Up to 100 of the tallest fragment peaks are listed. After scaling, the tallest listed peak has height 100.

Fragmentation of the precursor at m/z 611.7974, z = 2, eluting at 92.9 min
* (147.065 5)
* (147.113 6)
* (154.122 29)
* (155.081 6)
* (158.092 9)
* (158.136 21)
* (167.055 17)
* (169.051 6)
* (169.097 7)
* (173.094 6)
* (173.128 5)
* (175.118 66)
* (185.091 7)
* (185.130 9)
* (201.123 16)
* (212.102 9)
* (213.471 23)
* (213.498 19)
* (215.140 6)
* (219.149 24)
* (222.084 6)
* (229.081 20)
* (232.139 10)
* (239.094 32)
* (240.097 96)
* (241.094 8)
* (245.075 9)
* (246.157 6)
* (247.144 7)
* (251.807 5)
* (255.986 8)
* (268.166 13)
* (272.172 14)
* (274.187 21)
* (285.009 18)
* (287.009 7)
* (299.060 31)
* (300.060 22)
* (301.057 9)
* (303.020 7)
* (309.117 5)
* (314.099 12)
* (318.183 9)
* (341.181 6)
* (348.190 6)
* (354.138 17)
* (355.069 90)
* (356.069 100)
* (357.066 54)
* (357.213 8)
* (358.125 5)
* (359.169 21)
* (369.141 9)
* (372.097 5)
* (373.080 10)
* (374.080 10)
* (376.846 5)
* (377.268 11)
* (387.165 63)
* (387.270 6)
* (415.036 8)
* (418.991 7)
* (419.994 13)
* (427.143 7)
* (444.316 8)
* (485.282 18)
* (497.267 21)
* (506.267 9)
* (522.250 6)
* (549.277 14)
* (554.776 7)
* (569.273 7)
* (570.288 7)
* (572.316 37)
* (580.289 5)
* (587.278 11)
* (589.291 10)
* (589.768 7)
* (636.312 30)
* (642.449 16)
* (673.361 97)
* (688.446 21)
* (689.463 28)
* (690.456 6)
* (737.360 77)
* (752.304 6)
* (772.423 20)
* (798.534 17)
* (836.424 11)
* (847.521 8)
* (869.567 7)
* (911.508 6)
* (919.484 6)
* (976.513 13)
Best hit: (-17.03)-QQFVTSGGLM(+15.99)R (0.99)
PTMs: cyclisation to pyroglutamate on the N-terminus and oxidation on M10
Formula: C52H83N15O17S
Theoretical neutral mass: 1221.5812 Da
Precursor error: -0.8 ppm
Explained intensity: 36%
Backbone bonds with an ion: 6 of 10
Source protein: Uncharacterized protein (CHLRE_12g522150v5, A0A2K3D452)
Location: 524-534
Observed mass: 1221.580 Da
What each peak is:
- y1, 175.118
- y5, 549.277
- y6, 636.312
- y7, 737.360
- y8, 836.424
- b2, 240.097
- b3, 387.165
- b5, 587.278
- y1-NH3, 158.092
- y5-CH4SO, 485.282
- y6-CH4SO, 572.316
- y7-CH4SO, 673.361
- y8-CH4SO, 772.423
- b2-H2O, 222.084
- b5-H2O, 569.273
- a2, 212.102
- a3, 359.169
- int. FVT, 348.190

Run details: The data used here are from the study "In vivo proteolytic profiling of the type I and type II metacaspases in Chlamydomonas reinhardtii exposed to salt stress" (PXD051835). The sample comes from Chlamydomonas reinhardtii. Recorded for this sample: material: cells; extract: N-terminal peptides enriched by strong cation exchange; mix: wild type (light label) and metacaspase mutant (heavy label). Enzyme: trypsin. Instrument: Q Exactive HF, HCD.